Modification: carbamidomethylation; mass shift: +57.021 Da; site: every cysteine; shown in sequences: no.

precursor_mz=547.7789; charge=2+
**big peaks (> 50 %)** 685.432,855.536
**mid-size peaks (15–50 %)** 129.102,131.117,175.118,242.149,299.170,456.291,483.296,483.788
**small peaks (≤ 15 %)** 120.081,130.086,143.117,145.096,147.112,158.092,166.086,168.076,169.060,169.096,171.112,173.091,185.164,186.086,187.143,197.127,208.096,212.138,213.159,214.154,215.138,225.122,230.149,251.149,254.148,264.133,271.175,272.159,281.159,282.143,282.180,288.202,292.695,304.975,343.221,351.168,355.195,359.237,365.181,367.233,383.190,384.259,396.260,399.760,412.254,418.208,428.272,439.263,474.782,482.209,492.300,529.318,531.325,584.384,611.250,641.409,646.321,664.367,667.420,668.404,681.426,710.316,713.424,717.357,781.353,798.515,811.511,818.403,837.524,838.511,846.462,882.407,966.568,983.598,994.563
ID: VLTAVEMGM[+15.9949]K
How sure: 0.85
Other candidates: VLTAVEM[+15.9949]GMK (0.05)
Calculated monoisotopic mass: 1093.5512 Da; Precursor mass error: -7.2 ppm; Matched intensity: 10%; Neutral mass: 1093.543 Da
Ions assigned under the best match: 129.10 (y1-H2O) | 130.09 (y1-NH3) | 147.11 (y1) | 185.16 (a2) | 213.16 (b2) | 230.15 (y2-CH4SO) | 351.17 (y3) | 367.23 (b4-H2O) | 418.21 (y4-CH4SO) | 482.21 (y4) | 611.25 (y5) | 646.32 (y6-CH4SO) | 710.32 (y6) | 717.36 (y7-CH4SO) | 781.35 (y7) | 818.40 (y8-CH4SO) | 882.41 (y8)

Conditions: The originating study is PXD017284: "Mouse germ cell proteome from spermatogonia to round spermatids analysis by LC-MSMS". The sample was sourced from Mus musculus. Conditions of this sample: material: male germ cells; fraction: fraction 3. Protein digestion was performed with trypsin. Fragmentation by HCD; spectra measured on Q Exactive HF.